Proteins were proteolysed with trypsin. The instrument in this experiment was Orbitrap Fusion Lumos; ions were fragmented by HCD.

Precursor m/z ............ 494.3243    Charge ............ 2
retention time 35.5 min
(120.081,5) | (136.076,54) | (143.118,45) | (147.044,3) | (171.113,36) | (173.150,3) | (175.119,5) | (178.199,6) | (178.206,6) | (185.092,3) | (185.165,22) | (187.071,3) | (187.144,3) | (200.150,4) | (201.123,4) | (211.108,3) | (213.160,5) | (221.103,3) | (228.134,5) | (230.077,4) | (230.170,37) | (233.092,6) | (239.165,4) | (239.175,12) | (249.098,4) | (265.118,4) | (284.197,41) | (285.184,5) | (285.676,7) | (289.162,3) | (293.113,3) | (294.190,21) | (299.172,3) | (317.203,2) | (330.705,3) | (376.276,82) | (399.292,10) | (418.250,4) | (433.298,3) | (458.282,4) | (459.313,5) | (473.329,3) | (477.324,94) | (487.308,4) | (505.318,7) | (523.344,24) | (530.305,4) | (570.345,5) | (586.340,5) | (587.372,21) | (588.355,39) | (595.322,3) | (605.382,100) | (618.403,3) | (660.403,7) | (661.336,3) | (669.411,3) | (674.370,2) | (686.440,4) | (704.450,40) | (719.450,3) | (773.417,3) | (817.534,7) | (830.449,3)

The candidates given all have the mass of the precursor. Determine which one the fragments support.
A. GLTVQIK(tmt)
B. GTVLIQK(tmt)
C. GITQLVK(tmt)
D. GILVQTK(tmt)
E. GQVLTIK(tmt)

Candidate D.

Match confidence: 0.98
Explained peaks: a2+ 143.118, b2+ 171.113, internal-LV-CO 185.165, internal-LV 213.160, internal-VQ 228.134, cleaved tag 230.170, b3+ 284.197, y1+ 376.276, y2-H2O+ 459.313, y2+ 477.324, y3-H2O+ 587.372, y3-NH3+ 588.355, y3+ 605.382, y4-H2O+ 686.440, y4+ 704.450, y5+ 817.534